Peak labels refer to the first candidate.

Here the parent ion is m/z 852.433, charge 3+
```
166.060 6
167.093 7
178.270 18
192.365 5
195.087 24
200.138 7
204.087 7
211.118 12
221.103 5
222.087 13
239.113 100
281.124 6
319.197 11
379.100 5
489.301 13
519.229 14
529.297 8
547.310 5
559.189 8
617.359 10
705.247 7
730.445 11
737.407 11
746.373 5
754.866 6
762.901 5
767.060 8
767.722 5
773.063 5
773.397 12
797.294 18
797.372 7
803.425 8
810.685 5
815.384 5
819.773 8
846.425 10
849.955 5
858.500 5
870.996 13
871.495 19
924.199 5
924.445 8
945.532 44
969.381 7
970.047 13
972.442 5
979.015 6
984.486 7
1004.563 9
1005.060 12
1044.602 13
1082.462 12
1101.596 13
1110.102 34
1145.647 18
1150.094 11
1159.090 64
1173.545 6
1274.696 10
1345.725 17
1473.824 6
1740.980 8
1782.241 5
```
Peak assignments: 319.20 -> y3 +TAK; 489.30 -> y5 +GL; 617.36 -> y6 +Q; 730.45 -> y7 +L; 858.50 -> y8 +Q; 945.53 -> y9 +S; 1044.60 -> y10 +V; 1145.65 -> y11 +T; 1274.70 -> y12 +E; 1345.73 -> y13 +A; 1473.82 -> y14 +K; 737.41 -> y14^2; 1740.98 -> y17 +PGI; 871.00 -> y17^2; 970.05 -> y19^2 +PT; 1159.09 -> y22^2 +PNS(ph); 773.06 -> y22^3; 239.11 -> b2 +TH; 969.38 -> b9; 1082.46 -> b10 +I; 200.14 -> y2-H2O; 1004.56 -> y20-H3PO4^2; 1110.10 -> y22-H3PO4^2; 1150.09 -> y22-H2O^2; 221.10 -> b2-H2O; 519.23 -> b5-H3PO4; 797.29 -> b7-H2O; 984.49 -> b10-H3PO4; 797.37 -> b15-NH3^2; 211.12 -> a2; 819.77 -> prec-H3PO4^3; 846.43 -> prec-H2O^3; 379.10 -> PNS(ph) internal; 773.40 -> y22^3 M+1; 871.50 -> y17^2 M+1; 1005.06 -> y20-H3PO4^2 M+1
Sequence: THPNS(ph)PTPGIKAETVSQLQGLTAK
Conf.: 99%
Formula: C107H180N31O39P
Theoretical neutral mass: 2554.2792 Da
Explained intensity: 73%
Cleavages seen: 15 of 23

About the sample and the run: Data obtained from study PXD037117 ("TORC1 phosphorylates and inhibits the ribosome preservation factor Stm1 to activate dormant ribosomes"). The study's record names Saccharomyces cerevisiae and Homo sapiens. Conditions of this sample: extract: phosphopeptides (Fe(III)-IMAC enrichment). Measured on Orbitrap Fusion Lumos.